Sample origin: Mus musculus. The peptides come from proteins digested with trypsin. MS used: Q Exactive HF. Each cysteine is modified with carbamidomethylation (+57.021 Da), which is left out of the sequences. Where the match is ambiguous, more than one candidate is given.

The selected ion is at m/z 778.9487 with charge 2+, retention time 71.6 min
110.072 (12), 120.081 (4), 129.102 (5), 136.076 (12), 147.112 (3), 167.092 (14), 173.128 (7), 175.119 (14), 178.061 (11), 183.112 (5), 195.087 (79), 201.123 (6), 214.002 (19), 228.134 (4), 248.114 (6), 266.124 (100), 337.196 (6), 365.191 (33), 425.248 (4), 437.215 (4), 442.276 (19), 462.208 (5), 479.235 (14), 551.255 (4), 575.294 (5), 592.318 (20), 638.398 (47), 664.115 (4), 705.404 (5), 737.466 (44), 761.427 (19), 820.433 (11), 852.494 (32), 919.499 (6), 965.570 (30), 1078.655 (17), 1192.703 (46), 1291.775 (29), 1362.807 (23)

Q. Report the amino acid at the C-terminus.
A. R, arginine.

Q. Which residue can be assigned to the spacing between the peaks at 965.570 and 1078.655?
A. Subtraction gives 113.085, which matches the residue mass of leucine or isoleucine (L/I) (113.084).

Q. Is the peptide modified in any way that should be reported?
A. No, none to report.

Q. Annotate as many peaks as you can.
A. y1 +R (175.119); y4 +PVA (442.276); y6 +PV (638.398); y7 +V (737.466); y8 +D (852.494); y9 +L (965.570); y10 +L (1078.655); y11 +N (1192.703); y12 +V (1291.775); y13 +A (1362.807); b2 +GH (195.087); b3 +A (266.124); b4 +V (365.191); b5 +N (479.235); b6 +L (592.318); b7 +L (705.404); b8 +D (820.433); b9 +V (919.499); y4-NH3 (425.248); b3-H2O (248.114); b5-NH3 (462.208); b6-NH3 (575.294); a2 (167.092); a4 (337.196); internal NL (228.134); immonium H (110.072)

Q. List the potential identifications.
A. GHAVNLLDVPVPVAR
Confidence: very strong

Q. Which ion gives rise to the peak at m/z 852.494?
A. m/z: 852.494 | Ion: y8 | Description: the last 8 residues (DVPVPVAR), charge 1+

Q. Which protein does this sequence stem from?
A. Dynamin-1-like protein (Dnm1l, Q8K1M6), residues 620 to 634.

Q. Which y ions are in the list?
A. y1, y4, y6, y7, y8, y9, y10, y11, y12 and y13.